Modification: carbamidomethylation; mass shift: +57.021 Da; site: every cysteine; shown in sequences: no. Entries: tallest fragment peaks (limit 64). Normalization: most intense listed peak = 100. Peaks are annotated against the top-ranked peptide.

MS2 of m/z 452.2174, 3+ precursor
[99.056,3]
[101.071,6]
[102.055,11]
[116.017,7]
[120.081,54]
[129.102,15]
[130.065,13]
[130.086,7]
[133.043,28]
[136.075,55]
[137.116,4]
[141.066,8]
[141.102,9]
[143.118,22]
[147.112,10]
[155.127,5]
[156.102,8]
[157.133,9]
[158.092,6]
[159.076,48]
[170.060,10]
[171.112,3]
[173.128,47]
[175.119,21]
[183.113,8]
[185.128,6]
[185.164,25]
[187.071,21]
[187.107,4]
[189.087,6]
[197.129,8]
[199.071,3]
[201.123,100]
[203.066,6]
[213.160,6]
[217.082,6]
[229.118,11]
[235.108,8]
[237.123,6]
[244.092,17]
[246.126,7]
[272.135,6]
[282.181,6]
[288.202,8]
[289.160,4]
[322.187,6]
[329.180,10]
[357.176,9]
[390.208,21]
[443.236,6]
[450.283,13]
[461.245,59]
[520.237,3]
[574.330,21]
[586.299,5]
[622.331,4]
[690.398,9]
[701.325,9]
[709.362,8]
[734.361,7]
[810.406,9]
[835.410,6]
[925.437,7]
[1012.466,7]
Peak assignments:
- 175.12: y1
- 289.16: y2
- 390.21: y3
- 461.25: y4
- 574.33: y5
- 734.36: y6
- 835.41: y7
- 187.07: b2
- 244.09: b3
- 357.18: b4
- 520.24: b5
- 158.09: y1-NH3
- 272.14: y2-NH3
- 443.24: y4-H2O
- 159.08: a2
- 329.18: a4
- 133.04: C(cam) immonium
- 136.08: Y immonium
Interpretation: DAGIYTCIATNR, 99%
Mods: only the fixed ones; Theoretical neutral mass: 1353.6347 Da; Precursor mass error: -3.2 ppm; Bond coverage: 10 of 11; Measured neutral mass: 1353.630 Da; Residues the ladder does not order: D1-A2

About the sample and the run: Biological source: Homo sapiens. Conditions of this sample: material: eutopic endometrial stromal cells; clinical group: control (no endometriosis); method: SILAC spike-in standard, Q Exactive LC-MS/MS. Protein digestion was performed with trypsin. The data were collected using HCD fragmentation.